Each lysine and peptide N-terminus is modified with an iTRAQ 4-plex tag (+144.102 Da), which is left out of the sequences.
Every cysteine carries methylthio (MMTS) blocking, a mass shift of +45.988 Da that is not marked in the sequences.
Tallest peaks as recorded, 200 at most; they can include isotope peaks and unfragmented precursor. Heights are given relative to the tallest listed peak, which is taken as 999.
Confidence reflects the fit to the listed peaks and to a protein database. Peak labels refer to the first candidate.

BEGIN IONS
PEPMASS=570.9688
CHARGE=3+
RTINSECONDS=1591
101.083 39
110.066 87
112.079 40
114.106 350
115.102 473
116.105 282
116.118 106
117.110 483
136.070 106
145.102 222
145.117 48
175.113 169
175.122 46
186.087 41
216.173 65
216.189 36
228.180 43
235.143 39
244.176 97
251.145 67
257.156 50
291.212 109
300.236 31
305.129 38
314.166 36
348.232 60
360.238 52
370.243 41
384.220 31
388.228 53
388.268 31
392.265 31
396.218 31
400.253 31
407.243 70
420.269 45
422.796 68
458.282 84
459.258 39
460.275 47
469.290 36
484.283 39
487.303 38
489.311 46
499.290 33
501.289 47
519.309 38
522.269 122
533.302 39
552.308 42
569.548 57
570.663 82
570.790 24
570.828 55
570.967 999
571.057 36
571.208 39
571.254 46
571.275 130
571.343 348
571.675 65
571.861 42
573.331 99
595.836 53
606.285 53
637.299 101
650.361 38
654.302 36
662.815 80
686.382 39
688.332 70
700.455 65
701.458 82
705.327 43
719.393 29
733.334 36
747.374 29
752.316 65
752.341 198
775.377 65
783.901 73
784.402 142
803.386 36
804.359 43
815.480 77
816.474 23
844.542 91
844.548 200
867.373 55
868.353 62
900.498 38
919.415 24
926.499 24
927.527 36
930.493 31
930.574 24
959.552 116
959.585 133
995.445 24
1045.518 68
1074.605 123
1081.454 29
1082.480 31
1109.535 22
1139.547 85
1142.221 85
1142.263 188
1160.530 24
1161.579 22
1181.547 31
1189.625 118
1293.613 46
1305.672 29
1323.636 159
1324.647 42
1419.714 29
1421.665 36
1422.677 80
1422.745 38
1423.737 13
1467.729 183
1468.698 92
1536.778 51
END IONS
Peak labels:
- reporter, 114.11
- reporter, 115.10
- reporter, 116.11
- reporter, 116.12
- reporter, 117.11
- y1+, 175.12
- b1+, 244.18
- y2-NH3+, 257.16
- y3-NH3+, 370.24
- b2+, 407.24
- int. KAN, 458.28
- y4-NH3+, 484.28
- b3+, 522.27
- prec+++, 570.97
- b4+, 637.30
- b9-NH3++, 654.30
- b9++, 662.82
- b5+, 752.32
- y6+, 844.55
- y7+, 959.59
- y8+, 1074.61
- b7+, 1139.55
- y9+, 1189.63
- b10-H2O+, 1419.71
- y11+, 1467.73
- b11+, 1536.78
Matches:
#1 VYDDDDKANLVR (99%)
Elemental formula: C68[13C]6H119N19[15N]2O25 | Error: +1.0 ppm | Bond coverage: 9 of 11 | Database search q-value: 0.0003 | Stretches of unproven order: A8-N9, L10-V11

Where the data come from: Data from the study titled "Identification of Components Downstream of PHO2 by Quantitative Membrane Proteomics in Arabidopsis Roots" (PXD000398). This one is from Arabidopsis thaliana. The sample: material: root; fraction: SCX fraction 48. The proteins had been digested by trypsin. These spectra were measured on TripleTOF 5600.